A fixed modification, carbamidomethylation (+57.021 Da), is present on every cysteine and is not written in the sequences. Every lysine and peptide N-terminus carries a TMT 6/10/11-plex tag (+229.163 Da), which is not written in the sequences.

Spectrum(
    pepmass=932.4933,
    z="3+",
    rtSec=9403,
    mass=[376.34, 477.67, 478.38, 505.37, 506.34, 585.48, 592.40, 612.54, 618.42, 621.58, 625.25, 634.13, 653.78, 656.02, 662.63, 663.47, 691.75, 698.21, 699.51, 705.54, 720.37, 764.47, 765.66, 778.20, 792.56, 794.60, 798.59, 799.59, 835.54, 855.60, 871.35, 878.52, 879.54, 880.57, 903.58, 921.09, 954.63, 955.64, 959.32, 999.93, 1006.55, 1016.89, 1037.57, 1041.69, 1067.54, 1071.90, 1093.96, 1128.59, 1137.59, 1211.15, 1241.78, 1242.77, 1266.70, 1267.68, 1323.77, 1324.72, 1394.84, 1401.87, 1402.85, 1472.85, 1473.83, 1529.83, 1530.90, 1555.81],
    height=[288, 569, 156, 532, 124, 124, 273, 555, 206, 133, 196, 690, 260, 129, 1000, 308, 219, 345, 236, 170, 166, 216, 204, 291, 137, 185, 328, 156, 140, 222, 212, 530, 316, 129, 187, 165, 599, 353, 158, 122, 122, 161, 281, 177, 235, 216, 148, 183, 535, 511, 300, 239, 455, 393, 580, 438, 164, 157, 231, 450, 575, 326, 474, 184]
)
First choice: ELLNVGVSSLCAGPYQNTADTK (very high, 99%)
Chemical formula: C115[13C]8H201N29[15N]2O40S | Error: +0.1 ppm | Protein: Protein TASOR 2 (TASOR2, Q5VWN6) | Residues: 1743-1764 | Protein's organism: Homo sapiens
Peak identities: {"y1": 376.34, "y3": 592.40, "y4": 663.47, "y5": 764.47, "y6": 878.52, "y7": 1006.55, "y9": 1266.70, "y9²⁺": 634.13, "y10": 1323.77, "y10²⁺": 662.63, "y11": 1394.84, "y11²⁺": 698.21, "y12²⁺": 778.20, "y17²⁺": 999.93, "b4": 699.51, "b5": 798.59, "b6": 855.60, "b7": 954.63, "b8": 1041.69, "b9": 1128.59, "b10": 1241.78, "b10²⁺": 621.58, "b11": 1401.87, "b12": 1472.85, "b13": 1529.83, "b17²⁺": 1016.89, "b18²⁺": 1067.54, "b3 or y8²⁺": 585.48, "b5+i": 799.59, "y6+i": 879.54, "b7+i": 955.64, "b10+i": 1242.77, "y9+i": 1267.68, "y10+i": 1324.72}

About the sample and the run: Organism: Homo sapiens. Recorded for this sample: run type: fraction series; strain: Jurkat; material: cells; health: T-cell acute lymphoblastic leukemia cell line; time: 4 hours; tmt channels: vehicle (DMSO) x3, ALV1 1 µM, ALV2 1 µM; fraction: 23. enzyme=trypsin. Precursors were fragmented using CID; instrument: Orbitrap Fusion Lumos. Fragment m/z values are accurate only to about 0.5.